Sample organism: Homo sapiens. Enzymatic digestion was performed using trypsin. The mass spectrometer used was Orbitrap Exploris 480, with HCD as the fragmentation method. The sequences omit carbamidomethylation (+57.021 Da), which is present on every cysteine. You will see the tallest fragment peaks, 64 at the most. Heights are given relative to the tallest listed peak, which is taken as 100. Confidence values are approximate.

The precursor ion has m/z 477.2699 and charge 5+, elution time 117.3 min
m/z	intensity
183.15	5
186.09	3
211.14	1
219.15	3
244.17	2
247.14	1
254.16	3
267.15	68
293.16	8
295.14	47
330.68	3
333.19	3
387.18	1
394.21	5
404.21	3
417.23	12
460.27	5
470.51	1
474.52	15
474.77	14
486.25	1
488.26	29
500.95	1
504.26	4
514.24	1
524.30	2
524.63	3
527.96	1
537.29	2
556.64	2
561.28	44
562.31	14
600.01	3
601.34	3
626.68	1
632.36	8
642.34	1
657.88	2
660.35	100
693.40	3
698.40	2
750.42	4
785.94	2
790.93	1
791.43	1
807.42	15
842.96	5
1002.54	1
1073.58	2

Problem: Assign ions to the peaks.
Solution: 244.17 y2+ +PK, 1002.54 y8+, 1073.58 y9+ +A, 537.29 y9++, 601.34 y10++ +K, 657.88 y11++ +I, 693.40 y12++ +A, 750.42 y13++ +N, 785.94 y14++ +A, 524.30 y14+++, 842.96 y15++ +N, 562.31 y15+++, 600.01 y16+++ +I, 632.36 y17+++ +P, 254.16 b2+ +RP, 417.23 b3+ +Y, 488.26 b4+ +A, 293.16 b5++ +P, 698.40 b6+ +I, 460.27 a4+, 524.63 y14+++ 13C

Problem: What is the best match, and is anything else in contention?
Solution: RPYAPINANAIKAECSIRLPK [almost certain, 99%]

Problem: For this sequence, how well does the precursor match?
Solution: The theoretical m/z is 477.2673, which gives an error of +5.4 ppm.

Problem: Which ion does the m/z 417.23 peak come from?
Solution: m/z 417.23 is identified as b3+, representing the first 3 residues (RPY), charge 1+.

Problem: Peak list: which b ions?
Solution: b2, b3, b4, b5 and b6.